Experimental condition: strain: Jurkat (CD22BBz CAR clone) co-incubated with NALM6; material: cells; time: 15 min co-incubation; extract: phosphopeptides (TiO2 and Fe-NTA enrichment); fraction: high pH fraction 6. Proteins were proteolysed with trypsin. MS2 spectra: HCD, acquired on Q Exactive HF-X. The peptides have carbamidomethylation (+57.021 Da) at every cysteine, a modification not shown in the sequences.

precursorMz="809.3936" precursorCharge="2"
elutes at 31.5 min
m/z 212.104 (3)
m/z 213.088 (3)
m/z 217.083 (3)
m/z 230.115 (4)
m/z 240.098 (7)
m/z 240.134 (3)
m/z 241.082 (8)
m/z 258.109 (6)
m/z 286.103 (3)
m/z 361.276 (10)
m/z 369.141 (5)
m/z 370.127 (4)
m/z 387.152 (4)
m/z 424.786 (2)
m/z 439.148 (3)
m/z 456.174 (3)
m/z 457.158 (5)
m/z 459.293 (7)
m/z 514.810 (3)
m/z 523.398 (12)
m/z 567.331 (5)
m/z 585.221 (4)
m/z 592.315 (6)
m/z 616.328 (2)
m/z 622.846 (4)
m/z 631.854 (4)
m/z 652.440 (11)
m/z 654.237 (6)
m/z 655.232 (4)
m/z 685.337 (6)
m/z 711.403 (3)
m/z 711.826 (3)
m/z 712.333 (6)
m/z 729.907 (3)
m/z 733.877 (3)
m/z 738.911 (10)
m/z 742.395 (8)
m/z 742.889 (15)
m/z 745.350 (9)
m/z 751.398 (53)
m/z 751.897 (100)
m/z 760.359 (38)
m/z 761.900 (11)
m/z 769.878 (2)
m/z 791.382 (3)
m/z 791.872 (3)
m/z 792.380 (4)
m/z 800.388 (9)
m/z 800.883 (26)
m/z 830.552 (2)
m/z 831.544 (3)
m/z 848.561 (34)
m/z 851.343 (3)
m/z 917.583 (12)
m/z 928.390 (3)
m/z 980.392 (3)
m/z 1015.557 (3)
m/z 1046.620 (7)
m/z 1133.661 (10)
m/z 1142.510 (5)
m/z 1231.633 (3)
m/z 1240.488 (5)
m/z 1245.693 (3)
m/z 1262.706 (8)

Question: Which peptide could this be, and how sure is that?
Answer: QEESES(ph)PVER(+6)PLK(+4) - 0.99

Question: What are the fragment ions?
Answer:
| m/z | ion |
|---|---|
| 217.083 | internal ES |
| 230.115 | a2 |
| 240.098 | b2-H2O |
| 241.082 | b2-NH3 |
| 258.109 | b2 |
| 361.276 | y3 |
| 369.141 | b3-H2O |
| 370.127 | b3-NH3 |
| 387.152 | b3 |
| 424.786 | y7²⁺ |
| 456.174 | b4-H2O |
| 457.158 | b4-NH3 |
| 459.293 | y8-H3PO4²⁺ |
| 523.398 | y4 |
| 567.331 | y10-H3PO4²⁺ |
| 585.221 | b5-H2O |
| 631.854 | y11-H3PO4²⁺ |
| 652.440 | y5 |
| 685.337 | b12-H3PO4²⁺ |
| 800.388 | precursor-H2O²⁺ |
| 800.883 | precursor-NH3²⁺ |
| 830.552 | y7-H2O |
| 848.561 | y7 |
| 917.583 | y8-H3PO4 |
| 1015.557 | y8 |
| 1046.620 | y9-H3PO4 |
| 1133.661 | y10-H3PO4 |
| 1231.633 | y10 |
| 1240.488 | b10-NH3 |
| 1262.706 | y11-H3PO4 |

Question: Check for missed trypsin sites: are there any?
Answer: Missed sites: 0.

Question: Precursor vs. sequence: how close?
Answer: +2.1 ppm, based on a calculated m/z of 809.3919.